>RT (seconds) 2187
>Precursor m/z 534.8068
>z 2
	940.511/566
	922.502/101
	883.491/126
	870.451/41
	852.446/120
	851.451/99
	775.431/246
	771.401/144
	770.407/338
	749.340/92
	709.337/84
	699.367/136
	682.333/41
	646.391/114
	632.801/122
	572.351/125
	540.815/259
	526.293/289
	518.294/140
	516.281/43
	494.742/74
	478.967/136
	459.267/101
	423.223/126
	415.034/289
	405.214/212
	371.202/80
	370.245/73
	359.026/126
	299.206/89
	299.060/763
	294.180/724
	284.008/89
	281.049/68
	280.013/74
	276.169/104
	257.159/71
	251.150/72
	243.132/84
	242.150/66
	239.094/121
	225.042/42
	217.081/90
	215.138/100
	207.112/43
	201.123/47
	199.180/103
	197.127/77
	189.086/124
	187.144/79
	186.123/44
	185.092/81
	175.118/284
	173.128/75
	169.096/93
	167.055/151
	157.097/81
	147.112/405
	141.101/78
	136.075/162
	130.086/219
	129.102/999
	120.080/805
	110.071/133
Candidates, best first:
- KGIAYIEFK 0.99
Molecular formula: C52H81N11O13
Theoretical neutral mass: 1067.6015 Da
Error: -2.3 ppm
Explained intensity: 58%
Bond coverage: 7 of 8
Neutral mass: 1067.599 Da
Residues the ladder does not order: Y5-I6
Interpreted peaks: 120.08 -> F immonium | 129.10 -> y1-H2O+ | 130.09 -> y1-NH3+ | 136.08 -> Y immonium | 147.11 -> y1+ | 169.10 -> b2-NH3+ | 186.12 -> b2+ | 215.14 -> internal IE-CO | 242.15 -> internal GIA | 243.13 -> internal IE | 276.17 -> y2-H2O+ | 294.18 -> y2+ | 299.21 -> b3+ | 370.25 -> b4+ | 405.21 -> y3-H2O+ | 423.22 -> y3+ | 516.28 -> b5-NH3+ | 518.29 -> y4-H2O+ | 526.29 -> parent-NH3++ | 646.39 -> b6+ | 699.37 -> y5+ | 770.41 -> y6+ | 775.43 -> b7+ | 883.49 -> y7+ | 922.50 -> b8+ | 940.51 -> y8+

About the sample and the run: This one is from Homo sapiens. Ion dissociation was performed by HCD.